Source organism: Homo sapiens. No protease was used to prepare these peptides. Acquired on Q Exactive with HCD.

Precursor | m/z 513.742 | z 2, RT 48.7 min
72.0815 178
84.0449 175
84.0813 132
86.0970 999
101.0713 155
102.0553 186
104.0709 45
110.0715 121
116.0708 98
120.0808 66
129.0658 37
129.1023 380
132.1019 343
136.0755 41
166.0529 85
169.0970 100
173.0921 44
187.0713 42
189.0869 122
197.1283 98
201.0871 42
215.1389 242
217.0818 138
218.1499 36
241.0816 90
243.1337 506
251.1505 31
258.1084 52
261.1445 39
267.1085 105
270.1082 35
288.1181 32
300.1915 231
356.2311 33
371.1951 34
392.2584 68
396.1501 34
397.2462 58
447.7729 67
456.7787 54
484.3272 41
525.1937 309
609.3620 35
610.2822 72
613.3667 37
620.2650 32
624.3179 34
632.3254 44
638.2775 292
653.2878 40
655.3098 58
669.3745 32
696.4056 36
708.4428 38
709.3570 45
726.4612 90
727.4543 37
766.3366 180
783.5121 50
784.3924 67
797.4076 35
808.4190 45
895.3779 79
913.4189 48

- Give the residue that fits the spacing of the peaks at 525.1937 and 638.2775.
  Difference 113.0838, in line with leucine or isoleucine (L/I) (residue mass 113.0841).

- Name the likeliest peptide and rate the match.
  HEEEIQEL - confident, 98%

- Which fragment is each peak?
  86.0970 L/I immonium | 243.1337 y2-H2O | 132.1019 y1 | 525.1937 b4 | 638.2775 b5 | 102.0553 E immonium | 766.3366 b6 | 84.0449 E-H2O immonium | 101.0713 Q immonium | 110.0715 H immonium | 267.1085 b2 | 895.3779 b7 | 610.2822 a5 | 258.1084 internal QE | 261.1445 y2 | 396.1501 b3 | 371.1951 y3-H2O | 620.2650 b5-H2O

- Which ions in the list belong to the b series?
  b2, b3, b4, b5, b6 and b7.

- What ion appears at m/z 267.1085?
  Peak at m/z 267.1085, assigned b2: the first 2 residues (HE), charge 1+.